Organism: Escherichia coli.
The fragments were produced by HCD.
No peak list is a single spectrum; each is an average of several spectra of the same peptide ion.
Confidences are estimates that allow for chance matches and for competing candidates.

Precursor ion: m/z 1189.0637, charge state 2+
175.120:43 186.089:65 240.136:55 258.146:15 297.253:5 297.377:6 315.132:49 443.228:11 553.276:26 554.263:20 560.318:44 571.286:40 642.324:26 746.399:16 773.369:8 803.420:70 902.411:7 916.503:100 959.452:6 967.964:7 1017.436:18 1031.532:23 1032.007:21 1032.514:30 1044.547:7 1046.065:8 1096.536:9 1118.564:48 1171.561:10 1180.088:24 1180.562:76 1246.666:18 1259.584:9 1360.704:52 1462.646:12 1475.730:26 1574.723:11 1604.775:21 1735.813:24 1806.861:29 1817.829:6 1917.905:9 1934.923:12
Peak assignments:
175.120 → y1
560.318 → y5
746.399 → y6
803.420 → y7
916.503 → y8
1031.532 → y9
1118.564 → y10
1246.666 → y11
1360.704 → y12
1475.730 → y13
1604.775 → y14
1735.813 → y15
1806.861 → y16
1934.923 → y17
967.964 → y17(2+)
1032.007 → y18(2+)
1096.536 → y19(2+)
186.089 → b2
315.132 → b3
443.228 → b4
571.286 → b5
642.324 → b6
773.369 → b7
902.411 → b8
1017.436 → b9
1259.584 → b11
1574.723 → b14
1817.829 → b16
959.452 → y17-NH3(2+)
553.276 → b5-H2O
554.263 → b5-NH3
1180.562 → precursor-NH3(2+)
240.136 → int EK-H2O
258.146 → int EK
1032.514 → y18(2+)+i
Peptide call: NAEKQAMEDNKSDIGWGSQIR [0.99]
Modified residues: none
Elemental formula: C98H157N31O36S
Calculated monoisotopic mass: 2376.1128 Da
Share of listed intensity explained: 93%
Bonds covered: 16 of 20